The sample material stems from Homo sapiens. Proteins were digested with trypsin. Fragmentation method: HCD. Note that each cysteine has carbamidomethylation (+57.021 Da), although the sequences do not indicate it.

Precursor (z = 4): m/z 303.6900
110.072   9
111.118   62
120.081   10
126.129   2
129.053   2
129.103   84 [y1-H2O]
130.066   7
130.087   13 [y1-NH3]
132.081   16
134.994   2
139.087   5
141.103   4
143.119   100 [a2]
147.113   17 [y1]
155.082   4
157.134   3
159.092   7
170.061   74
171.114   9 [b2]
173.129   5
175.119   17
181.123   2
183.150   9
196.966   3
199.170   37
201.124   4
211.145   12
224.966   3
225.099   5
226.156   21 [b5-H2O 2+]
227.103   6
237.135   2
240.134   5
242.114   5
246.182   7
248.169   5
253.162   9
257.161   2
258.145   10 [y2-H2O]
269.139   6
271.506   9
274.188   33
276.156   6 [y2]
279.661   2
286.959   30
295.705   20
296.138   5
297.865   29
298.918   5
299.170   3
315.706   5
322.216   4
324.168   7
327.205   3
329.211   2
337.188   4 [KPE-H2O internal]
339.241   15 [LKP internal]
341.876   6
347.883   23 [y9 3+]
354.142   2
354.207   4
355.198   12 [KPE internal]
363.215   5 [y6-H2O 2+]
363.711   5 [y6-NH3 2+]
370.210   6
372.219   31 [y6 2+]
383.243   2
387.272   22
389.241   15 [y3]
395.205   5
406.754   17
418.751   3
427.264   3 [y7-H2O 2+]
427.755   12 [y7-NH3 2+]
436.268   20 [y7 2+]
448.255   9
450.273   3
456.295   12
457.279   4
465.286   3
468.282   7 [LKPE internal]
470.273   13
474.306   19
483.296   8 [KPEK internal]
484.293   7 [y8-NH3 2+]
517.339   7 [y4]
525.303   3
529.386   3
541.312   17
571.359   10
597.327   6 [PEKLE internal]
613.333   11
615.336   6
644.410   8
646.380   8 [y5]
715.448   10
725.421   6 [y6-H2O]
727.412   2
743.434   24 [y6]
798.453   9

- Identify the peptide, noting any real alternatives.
  GLGLKPEKLEK
Posterior probability: 99%
Could also be: none